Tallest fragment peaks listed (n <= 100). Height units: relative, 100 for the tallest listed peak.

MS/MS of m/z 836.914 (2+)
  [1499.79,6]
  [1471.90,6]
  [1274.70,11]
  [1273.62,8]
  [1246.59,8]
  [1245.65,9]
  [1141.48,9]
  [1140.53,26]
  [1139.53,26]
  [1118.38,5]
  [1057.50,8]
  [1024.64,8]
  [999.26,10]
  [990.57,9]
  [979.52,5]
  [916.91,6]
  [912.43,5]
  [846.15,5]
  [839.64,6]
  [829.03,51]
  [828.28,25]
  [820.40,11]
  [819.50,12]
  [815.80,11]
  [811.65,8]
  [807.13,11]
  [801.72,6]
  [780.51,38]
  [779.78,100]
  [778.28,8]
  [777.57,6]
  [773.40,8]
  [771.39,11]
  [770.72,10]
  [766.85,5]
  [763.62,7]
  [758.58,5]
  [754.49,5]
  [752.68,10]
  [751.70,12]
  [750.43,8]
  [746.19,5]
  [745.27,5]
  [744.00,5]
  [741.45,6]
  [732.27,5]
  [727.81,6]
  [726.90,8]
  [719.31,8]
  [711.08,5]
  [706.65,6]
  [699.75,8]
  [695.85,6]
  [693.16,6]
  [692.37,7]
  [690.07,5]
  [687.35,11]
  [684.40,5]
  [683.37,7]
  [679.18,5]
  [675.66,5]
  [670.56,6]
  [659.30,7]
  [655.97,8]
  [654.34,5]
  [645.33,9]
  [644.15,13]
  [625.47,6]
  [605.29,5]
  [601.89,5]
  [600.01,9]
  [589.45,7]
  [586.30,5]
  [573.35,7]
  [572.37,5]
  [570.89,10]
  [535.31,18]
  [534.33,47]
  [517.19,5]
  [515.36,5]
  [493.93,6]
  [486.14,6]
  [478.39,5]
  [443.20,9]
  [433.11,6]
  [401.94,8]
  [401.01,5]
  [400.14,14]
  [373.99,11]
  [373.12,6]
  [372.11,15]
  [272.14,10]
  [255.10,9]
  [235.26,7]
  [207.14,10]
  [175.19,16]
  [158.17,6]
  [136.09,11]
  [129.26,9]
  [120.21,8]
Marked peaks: 175.19 is y1, 534.33 is y4, 990.57 is y8, 1273.62 is y11, 779.78 is y13^2, 272.14 is b2, 400.14 is b3, 683.37 is b6, 820.40 is b7, 1139.53 is b10, 158.17 is y1-NH3, 255.10 is b2-NH3, 372.11 is a3, 120.21 is imm(F), 401.01 is b3 13C, 535.31 is y4 13C
Suggested sequence: DRQPGEHFGDFVIR
ID confidence: almost certain
Modifications: none; Formula: C74H109N23O22; Explained intensity: 30%; Bonds covered: 7 of 13; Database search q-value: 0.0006; Protein: Sulfite reductase [NADPH] hemoprotein beta-component (cysI, A9W4X6); Organism: Methylorubrum extorquens; Residues whose order the peaks leave open: P4-E6, F8-D10, F11-I13

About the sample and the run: Organism of origin: Methylorubrum extorquens PA1. Recorded for this sample: strain: PA1; material: bacterial cells. Protease used: trypsin. MS2 spectra: HCD, acquired on Orbitrap Fusion. The fragment scans are low resolution (about ±0.5 m/z).